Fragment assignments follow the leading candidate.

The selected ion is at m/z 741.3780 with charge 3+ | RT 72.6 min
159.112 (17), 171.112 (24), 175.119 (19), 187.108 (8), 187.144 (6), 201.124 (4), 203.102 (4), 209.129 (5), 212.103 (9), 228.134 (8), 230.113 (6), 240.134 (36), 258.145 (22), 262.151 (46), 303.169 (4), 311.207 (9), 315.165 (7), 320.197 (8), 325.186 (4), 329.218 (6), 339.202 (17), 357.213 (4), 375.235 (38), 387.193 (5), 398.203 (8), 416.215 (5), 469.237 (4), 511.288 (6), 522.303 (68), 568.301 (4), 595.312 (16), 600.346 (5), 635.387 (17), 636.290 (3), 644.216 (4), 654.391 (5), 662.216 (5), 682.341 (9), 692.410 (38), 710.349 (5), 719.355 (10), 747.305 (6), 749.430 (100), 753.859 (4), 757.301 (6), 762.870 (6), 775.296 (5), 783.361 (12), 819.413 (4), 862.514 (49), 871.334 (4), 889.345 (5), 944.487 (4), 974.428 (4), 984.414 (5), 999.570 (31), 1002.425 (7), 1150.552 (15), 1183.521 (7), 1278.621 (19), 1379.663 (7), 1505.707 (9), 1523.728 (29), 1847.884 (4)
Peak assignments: 175.119 -> y1, 262.151 -> y2, 375.235 -> y3, 522.303 -> y4, 635.387 -> y5, 692.410 -> y6, 749.430 -> y7, 862.514 -> y8, 999.570 -> y9, 1278.621 -> y12, 1379.663 -> y13, 1523.728 -> y15, 171.112 -> b2, 258.145 -> b3, 357.213 -> b4, 1847.884 -> b19, 1505.707 -> y15-H2O, 753.859 -> y15-NH3++, 240.134 -> b3-H2O, 339.202 -> b4-H2O, 329.218 -> a4, 159.112 -> int(SV-CO), 187.108 -> int(SV), 201.124 -> int(IS), 212.103 -> int(QT-H2O), 228.134 -> int(VQ), 230.113 -> int(QT), 315.165 -> int(SVQ), 416.215 -> int(SVQT)
Peptide candidates:
1. VASVQTISGTGAC[Trioxidation]HLGGLFLSR [highly likely]
Elemental formula: C94H156N28O32S; Share of listed intensity explained: 75%; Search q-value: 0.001; Protein's organism: Sordaria macrospora; Measured neutral mass: 2221.112 Da; Stretches of unproven order: V1-A2, Q5-I7, S8-G9, G11-C13

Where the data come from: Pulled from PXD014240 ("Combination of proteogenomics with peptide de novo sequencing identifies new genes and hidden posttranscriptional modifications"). The sample was taken from Sordaria macrospora. Recorded for this sample: strain: R19027 (wild type); genotype: wild type; genome: PRJNA391581; material: mycelium; time: 7 days; medium: BMM liquid medium; method: trypsin digestion, pH 8. Protease used: trypsin.